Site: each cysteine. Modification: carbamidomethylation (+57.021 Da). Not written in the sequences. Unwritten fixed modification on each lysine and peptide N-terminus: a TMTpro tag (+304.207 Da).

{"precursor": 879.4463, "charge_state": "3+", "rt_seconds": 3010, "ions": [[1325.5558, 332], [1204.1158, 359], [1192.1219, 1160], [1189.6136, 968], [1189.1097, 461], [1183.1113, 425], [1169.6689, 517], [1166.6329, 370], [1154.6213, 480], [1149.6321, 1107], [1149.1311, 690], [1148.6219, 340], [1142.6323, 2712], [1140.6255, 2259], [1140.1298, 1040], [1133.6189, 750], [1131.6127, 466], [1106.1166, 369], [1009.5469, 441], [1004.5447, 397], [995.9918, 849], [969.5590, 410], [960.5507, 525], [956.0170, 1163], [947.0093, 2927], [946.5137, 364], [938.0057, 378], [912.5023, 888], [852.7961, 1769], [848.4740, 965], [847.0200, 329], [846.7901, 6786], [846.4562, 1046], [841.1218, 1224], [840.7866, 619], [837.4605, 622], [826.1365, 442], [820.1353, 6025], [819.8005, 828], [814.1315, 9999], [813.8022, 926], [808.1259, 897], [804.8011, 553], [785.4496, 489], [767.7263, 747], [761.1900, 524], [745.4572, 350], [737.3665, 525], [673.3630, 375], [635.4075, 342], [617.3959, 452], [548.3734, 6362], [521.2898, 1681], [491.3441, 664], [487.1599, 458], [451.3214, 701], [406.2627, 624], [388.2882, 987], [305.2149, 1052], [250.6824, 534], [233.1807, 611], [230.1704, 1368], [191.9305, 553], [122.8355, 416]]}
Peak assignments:
mz,ion
451.32,y1
548.37,y2
406.26,b1
521.29,b2
737.37,b4
1169.67,b5
785.45,b8^2+
617.40,y3-H3PO4
745.46,y4-H3PO4
1009.55,y12-H3PO4^2+
848.47,b10-H3PO4^2+
912.50,b11-H3PO4^2+
995.99,b12-H3PO4^2+
846.79,prec-H3PO4^3+
305.21,intact tag
Top hit: TDSEKPFRGS[+79.9663]QS[+79.9663]PK
P(correct): 0.99
Modified residues: phosphorylation on S10 and phosphorylation on S12
Elemental formula: C90[13C]21H183N23[15N]6O39P2
Mass error: -2.2 ppm
Matched intensity: 30%
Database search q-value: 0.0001
Source protein: Thyroid hormone receptor-associated protein 3 (Thrap3, Q569Z6)
Protein's organism: Mus musculus
Measured neutral mass: 2635.317 Da

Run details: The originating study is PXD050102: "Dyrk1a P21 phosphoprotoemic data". organism=Mus musculus. Conditions of this sample: material: whole brain; time: postnatal day 21; extract: phosphopeptide immunoaffinity enrichment. Protease: trypsin. The instrument in this experiment was Orbitrap Fusion; ions were fragmented by HCD.